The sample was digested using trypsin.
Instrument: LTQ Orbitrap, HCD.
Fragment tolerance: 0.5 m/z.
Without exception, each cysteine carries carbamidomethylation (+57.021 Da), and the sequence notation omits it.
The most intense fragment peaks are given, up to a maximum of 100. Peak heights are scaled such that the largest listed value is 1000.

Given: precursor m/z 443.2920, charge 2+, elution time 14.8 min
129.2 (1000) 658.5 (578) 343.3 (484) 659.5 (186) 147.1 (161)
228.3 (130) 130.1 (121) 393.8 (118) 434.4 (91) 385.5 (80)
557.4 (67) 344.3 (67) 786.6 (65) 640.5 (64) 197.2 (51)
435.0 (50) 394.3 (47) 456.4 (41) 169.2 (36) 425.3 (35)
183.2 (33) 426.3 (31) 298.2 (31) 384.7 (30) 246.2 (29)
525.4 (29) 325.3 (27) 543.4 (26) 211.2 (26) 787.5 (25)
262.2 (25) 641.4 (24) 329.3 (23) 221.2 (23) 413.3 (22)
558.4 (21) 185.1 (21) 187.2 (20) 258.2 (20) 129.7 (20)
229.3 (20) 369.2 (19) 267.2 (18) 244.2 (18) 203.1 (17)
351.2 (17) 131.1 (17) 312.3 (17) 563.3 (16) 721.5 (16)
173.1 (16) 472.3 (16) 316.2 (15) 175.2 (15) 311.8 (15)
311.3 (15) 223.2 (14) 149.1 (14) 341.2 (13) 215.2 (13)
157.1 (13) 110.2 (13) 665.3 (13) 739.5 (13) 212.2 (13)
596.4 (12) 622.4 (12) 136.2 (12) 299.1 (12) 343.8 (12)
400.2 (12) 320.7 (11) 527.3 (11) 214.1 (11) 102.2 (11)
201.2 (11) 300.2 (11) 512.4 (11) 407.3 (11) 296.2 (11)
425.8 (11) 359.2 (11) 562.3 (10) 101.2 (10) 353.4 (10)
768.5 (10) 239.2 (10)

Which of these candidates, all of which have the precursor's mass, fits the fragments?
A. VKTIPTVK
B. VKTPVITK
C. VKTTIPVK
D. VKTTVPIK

C = VKTTIPVK. b and y ions matched in the spectrum: 12 for A, 11 for B, 15 for C and 10 for D.

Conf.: 0.99
Marked peaks: y1-H2O (129.2), y6 (658.5), y3 (343.3), y6+i (659.5), y1 (147.1), b2 (228.3), y7²⁺ (393.8), p-H2O²⁺ (434.4), y5 (557.4), y7 (786.6), y4 (456.4), y2 (246.2), b5-H2O (525.4), y3-H2O (325.3), b5 (543.4), b2-NH3 (211.2), y7+i (787.5), b3 (329.3), b4-NH3 (413.3), y5+i (558.4)